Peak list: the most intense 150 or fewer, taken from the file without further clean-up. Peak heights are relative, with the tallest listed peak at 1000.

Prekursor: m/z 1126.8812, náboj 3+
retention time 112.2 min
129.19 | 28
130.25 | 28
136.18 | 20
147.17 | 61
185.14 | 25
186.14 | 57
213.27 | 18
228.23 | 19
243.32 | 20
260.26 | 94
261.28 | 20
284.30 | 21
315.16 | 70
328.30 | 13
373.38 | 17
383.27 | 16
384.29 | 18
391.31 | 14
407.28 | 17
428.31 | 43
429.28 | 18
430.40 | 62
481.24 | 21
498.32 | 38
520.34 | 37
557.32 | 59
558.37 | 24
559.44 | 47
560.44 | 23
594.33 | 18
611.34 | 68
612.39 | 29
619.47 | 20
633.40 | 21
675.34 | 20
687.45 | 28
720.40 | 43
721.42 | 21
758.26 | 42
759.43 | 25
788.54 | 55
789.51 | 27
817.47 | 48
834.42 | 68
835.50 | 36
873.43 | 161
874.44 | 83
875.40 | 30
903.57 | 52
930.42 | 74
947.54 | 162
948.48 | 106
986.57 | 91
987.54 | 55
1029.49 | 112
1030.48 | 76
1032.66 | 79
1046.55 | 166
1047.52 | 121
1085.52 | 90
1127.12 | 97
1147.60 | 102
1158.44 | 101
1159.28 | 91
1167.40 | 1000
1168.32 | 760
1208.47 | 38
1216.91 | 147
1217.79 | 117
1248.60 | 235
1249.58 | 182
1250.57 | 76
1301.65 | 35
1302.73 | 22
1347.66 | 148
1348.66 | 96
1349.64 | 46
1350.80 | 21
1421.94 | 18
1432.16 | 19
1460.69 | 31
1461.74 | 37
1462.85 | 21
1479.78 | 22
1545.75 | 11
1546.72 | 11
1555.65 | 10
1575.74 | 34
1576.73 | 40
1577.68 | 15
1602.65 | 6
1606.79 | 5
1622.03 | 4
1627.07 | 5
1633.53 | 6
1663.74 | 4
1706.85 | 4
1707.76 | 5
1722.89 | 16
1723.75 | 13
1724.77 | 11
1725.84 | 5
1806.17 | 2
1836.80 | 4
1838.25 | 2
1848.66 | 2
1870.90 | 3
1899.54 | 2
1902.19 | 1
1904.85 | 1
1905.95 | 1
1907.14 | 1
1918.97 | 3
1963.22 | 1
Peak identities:
y1 +K: 147.17
y2 +I: 260.26
y4 +GI: 430.40
y5 +E: 559.44
y6 +Q: 687.45
y7 +T: 788.54
y8 +D: 903.57
y10 +DE: 1147.60
y11 +T: 1248.60
y12 +V: 1347.66
y13 +I: 1460.69
y14 +D: 1575.74
y15 +F: 1722.89
y22++: 1167.40
y23++ +V: 1216.91
b2 +NA: 186.14
b3 +E: 315.16
b4 +I: 428.31
b5 +E: 557.32
b6 +Y: 720.40
b7 +N: 834.42
b8 +I: 947.54
b9 +V: 1046.55
b18: 1918.97
y1-H2O: 129.19
b7-NH3: 817.47
b8-NH3: 930.42
b9-NH3: 1029.49
y22-H2O++ or y22-NH3++: 1158.44
imm Y: 136.18
b5 isotope: 558.37
y5 isotope: 560.44
b6 isotope: 721.42
y7 isotope: 789.51
b7 isotope: 835.50
b8 isotope: 948.48
b9-NH3 isotope: 1030.48
b9 isotope: 1047.52
y11 isotope: 1249.58
y12 isotope: 1348.66
y14 isotope: 1576.73
y15 isotope: 1723.75
Interpretation: NAEIEYNIVPGDGGNLFDIVTDEDTQEGIIK - very high, 99%
Mods: none | Formula: C147H228N36O55 | Calculated mass: 3377.6151 Da | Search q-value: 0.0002 | Source protein: Cadherin-12 (Cdh12, Q5RJH3) | Location: 301-331 | Observed mass: 3377.622 Da | Order taken from the database: N1-A2, P10-L16, D22-E23, G28-I29

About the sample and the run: The sample under study is from Mus musculus. Sample conditions: strain: Swiss; material: brain synaptic membrane fraction; time: postnatal day 15. Enzyme: trypsin. Instrument = Orbitrap Fusion; fragmentation = HCD. Expect fragment mass errors of up to 0.5 m/z.